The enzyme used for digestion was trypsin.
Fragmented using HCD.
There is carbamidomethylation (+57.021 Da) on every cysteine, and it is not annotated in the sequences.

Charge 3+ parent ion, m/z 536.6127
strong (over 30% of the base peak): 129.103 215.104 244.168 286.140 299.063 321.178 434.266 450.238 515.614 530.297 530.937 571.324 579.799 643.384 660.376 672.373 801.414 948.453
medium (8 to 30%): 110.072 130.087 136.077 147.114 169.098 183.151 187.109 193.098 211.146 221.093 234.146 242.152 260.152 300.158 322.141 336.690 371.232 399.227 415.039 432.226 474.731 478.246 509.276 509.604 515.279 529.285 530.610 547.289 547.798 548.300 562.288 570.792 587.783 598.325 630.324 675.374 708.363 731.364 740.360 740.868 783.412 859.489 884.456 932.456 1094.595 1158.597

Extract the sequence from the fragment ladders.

Precursor m/z = 536.6127, charge = 3+, neutral mass = 1606.816 Da.

y ions in order from the C-terminus, measured from water plus a proton (19.018):
y1 147.114: +128.096 = K
y2 234.146: +87.032 = S
y3 321.178: +87.032 = S
y4 434.266: +113.088 = L/I
y5 571.324: +137.058 = H
y6 672.373: +101.049 = T
y7 801.414: +129.041 = E
y8 948.453: +147.039 = M(+15.99)
y10 1158.597: +210.144 = a gap, perhaps L/I + P
MH+ minus the last y ion: 449.23 = a gap that this step does not resolve

From the N-terminus, the b series, with one proton (1.007) as its origin:
b? 450.238: +449.231 = a gap that this step does not resolve
b? 547.289: +97.051 = P
b? 660.376: +113.087 = L/I

The steps fix <449.231>PLM[Oxidation]ETHLSSK, where a mass stands for residues that they leave open. L = Leu or Ile.

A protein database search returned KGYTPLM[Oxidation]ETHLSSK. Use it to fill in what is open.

Gap 449.231 -> KGYT (449.227)
Peptide mass: 1606.802 Da (calculated).

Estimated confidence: 0.99
What each peak is: 110.07 -> immonium H | 129.10 -> y1-H2O | 130.09 -> y1-NH3 | 136.08 -> immonium Y | 147.11 -> y1 | 169.10 -> b2-NH3 | 183.15 -> internal PL-CO | 193.10 -> internal GY-CO | 211.15 -> internal PL | 221.09 -> internal GY | 234.15 -> y2 | 321.18 -> y3 | 322.14 -> internal GYT | 336.69 -> y6^2 | 432.23 -> b4-H2O | 434.27 -> y4 | 450.24 -> b4 | 474.73 -> y8^2 | 515.28 -> precursor-CH4SO^3 | 515.61 -> precursor-CH4SO^3 iso1 | 529.29 -> b5-H2O | 530.61 -> precursor-H2O^3 | 530.94 -> precursor-NH3^3 | 547.29 -> b5 | 547.80 -> y10-CH4SO^2 | 548.30 -> y10-CH4SO^2 iso1 | 570.79 -> y10-H2O^2 | 571.32 -> y5 | 579.80 -> y10^2 | 587.78 -> b10^2 | 598.33 -> y11-CH4SO^2 | 630.32 -> y11^2 | 660.38 -> b6 | 672.37 -> y6 | 708.36 -> y13-CH4SO^2 | 731.36 -> b13^2 | 740.36 -> y13^2 | 740.87 -> y13^2 iso1 | 783.41 -> y7-H2O | 801.41 -> y7 | 884.46 -> y8-CH4SO | 948.45 -> y8 | 1094.60 -> y10-CH4SO | 1158.60 -> y10